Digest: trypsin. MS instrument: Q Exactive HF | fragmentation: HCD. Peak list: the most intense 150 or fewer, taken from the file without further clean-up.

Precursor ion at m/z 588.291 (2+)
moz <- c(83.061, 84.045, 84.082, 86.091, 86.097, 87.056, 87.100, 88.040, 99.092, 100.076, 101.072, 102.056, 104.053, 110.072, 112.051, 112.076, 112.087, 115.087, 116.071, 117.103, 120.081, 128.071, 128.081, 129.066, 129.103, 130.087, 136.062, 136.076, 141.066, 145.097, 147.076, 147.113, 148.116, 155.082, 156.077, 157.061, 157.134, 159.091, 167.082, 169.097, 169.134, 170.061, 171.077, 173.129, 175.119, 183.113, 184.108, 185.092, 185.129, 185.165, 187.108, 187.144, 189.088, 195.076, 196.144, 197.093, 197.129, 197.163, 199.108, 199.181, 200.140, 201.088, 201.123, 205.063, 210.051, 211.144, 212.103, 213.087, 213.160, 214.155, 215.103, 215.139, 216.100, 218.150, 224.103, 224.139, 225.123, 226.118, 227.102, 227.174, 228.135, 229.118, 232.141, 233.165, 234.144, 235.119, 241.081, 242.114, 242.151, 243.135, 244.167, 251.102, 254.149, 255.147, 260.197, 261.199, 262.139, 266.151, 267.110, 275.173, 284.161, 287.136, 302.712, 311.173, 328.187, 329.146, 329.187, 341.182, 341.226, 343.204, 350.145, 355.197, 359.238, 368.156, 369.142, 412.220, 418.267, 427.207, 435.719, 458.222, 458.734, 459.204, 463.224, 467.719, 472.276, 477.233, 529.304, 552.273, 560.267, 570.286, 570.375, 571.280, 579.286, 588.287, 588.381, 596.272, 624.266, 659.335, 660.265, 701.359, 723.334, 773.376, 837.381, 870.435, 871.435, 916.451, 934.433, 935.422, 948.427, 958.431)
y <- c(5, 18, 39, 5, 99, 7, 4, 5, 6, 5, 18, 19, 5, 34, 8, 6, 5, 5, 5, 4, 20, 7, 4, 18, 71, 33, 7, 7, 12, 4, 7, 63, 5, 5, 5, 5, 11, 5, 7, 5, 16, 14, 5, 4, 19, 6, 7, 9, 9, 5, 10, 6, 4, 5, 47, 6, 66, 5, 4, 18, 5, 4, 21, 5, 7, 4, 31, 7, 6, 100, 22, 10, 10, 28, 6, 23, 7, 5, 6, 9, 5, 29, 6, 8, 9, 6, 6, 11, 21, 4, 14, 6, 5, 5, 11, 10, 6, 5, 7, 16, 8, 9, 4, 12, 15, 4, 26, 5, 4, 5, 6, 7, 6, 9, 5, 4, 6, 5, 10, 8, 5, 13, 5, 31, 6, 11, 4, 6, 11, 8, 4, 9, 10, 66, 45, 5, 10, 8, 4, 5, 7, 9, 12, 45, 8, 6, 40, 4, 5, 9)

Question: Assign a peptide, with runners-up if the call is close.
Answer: QLPNVM(+15.99)SDGAK - 0.99

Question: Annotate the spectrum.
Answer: 84.045 = imm Q-NH3; 84.082 = imm K-NH3; 86.097 = imm L/I; 87.056 = imm N; 87.100 = imm L/I+i; 88.040 = imm D; 101.072 = a1; 104.053 = imm M; 129.103 = y1-H2O; 130.087 = y1-NH3; 147.113 = y1; 148.116 = y1+i; 200.140 = y2-H2O; 201.123 = y2-NH3; 214.155 = a2; 218.150 = y2; 224.139 = b2-H2O; 225.123 = b2-NH3; 242.151 = b2; 275.173 = y3; 311.173 = internal-PNV; 435.719 = y9-CH4SO^2; 459.204 = y9-NH3^2; 467.719 = y9^2; 477.233 = y5; 560.267 = y6-CH4SO; 579.286 = precursor-H2O^2; 588.287 = precursor^2; 624.266 = y6; 659.335 = y7-CH4SO; 660.265 = internal-PNVM(+15.99)SD; 723.334 = y7; 773.376 = y8-CH4SO; 837.381 = y8; 870.435 = y9-CH4SO; 871.435 = y9-CH4SO+i; 934.433 = y9; 958.431 = b9

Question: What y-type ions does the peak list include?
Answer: y1, y2, y3, y5, y6, y7, y8 and y9.

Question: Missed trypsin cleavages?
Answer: None present.